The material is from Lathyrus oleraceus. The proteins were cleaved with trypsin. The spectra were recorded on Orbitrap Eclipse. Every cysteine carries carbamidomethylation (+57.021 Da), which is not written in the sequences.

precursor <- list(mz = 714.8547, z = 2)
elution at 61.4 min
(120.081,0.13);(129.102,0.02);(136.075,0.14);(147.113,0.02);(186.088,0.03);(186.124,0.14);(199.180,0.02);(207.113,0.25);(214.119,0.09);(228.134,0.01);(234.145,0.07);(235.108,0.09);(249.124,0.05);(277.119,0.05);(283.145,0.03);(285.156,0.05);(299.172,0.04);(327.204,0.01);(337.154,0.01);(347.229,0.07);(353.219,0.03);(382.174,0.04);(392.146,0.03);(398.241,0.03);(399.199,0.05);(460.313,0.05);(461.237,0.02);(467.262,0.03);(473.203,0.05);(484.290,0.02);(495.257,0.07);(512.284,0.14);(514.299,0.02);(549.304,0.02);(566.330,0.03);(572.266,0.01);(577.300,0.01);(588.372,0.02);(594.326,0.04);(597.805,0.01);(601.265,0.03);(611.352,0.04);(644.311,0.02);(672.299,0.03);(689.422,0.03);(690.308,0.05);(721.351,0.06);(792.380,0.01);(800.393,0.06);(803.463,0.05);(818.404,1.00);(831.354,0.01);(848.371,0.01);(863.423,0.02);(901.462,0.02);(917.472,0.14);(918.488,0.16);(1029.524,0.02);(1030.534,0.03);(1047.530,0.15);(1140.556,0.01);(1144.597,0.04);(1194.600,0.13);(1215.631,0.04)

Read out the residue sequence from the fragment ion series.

With m/z 714.8547 and charge 2+, the precursor has a neutral mass of 1427.695 Da.

y ladder, read from the C-terminal end, beginning with water plus a proton (19.018):
y1 147.113: +128.095 = K
y2 234.145: +87.032 = S
y3 347.229: +113.084 = L/I
y4 460.313: +113.084 = L/I
y5 588.372: +128.059 = Q
y6 689.422: +101.050 = T
y7 803.463: +114.041 = N
y8 918.488: +115.025 = D
y9 1047.530: +129.042 = E
y10 1194.600: +147.070 = F
Last y ion to MH+: 234.10 = a gap (could be A + Y, or F + S, or H + P, in either order)

Beginning at a proton (1.007), read the b ions from the N-terminus:
b2 235.108: +234.101 = a gap (could be A + Y, or F + S, or H + P, in either order)
b3 382.174: +147.066 = F

The steps fix [234.101]FEDNTQLLSK, where a mass stands for residues that they leave open. Any L could be I.

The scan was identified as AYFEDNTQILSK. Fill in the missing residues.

234.101 = AY (calculated 234.100)
Peptide mass: 1427.693 Da (calculated).

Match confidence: 99%
Peak identities:
147.113  y1
234.145  y2
347.229  y3
460.313  y4
588.372  y5
689.422  y6
803.463  y7
918.488  y8
1047.530  y9
1194.600  y10
597.805  y10++
235.108  b2
382.174  b3
129.102  y1-H2O
901.462  y8-NH3
1029.524  y9-H2O
207.113  a2
392.146  internal FED
120.081  immonium F
136.075  immonium Y
1030.534  y9-H2O M+1
Looks chimeric with: NVANLVPPYDQAK (2+, m/z 714.88): b2 214.119, b3 285.156, b4 399.199, y4 461.237, b5 512.284, b6 611.352, y6 721.351, y7 818.404, y8 917.472, y10 1144.597, y11 1215.631